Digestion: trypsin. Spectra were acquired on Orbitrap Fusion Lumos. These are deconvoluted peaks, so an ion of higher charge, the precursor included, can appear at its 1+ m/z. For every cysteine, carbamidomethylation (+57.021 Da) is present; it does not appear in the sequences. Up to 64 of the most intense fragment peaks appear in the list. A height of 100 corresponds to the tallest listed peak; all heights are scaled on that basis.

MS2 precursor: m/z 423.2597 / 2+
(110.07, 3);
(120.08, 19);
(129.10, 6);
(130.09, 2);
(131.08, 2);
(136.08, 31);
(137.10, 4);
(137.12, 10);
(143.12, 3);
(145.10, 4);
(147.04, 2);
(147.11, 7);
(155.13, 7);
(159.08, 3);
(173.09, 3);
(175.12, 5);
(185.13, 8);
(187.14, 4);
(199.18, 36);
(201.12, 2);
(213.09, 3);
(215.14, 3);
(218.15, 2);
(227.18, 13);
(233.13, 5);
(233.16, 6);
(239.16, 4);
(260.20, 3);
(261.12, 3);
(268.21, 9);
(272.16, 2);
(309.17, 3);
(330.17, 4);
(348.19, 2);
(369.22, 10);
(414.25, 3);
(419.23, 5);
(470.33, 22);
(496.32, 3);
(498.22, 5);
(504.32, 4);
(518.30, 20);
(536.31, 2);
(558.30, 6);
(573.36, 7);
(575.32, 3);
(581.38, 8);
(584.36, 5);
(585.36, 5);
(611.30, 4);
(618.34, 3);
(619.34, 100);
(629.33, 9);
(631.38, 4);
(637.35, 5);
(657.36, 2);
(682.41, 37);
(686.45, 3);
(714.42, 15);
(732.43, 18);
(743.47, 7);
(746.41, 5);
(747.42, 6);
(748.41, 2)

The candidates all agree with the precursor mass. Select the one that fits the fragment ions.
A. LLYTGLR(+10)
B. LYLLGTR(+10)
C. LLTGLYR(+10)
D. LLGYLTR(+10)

Best fit: C
Matched b and y fragment ions: 4 for A, 2 for B, 6 for C and 4 for D.

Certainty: very strong, 98%
Peak identities: 131.08 -> int TG-CO, 136.08 -> immonium Y, 159.08 -> int TG, 185.13 -> y1, 187.14 -> int LT-CO, 199.18 -> a2, 215.14 -> int LT, 227.18 -> b2, 272.16 -> int LTG, 348.19 -> y2, 414.25 -> precursor-H2O²⁺, 518.30 -> y4, 619.34 -> y5, 714.42 -> y6-H2O, 732.43 -> y6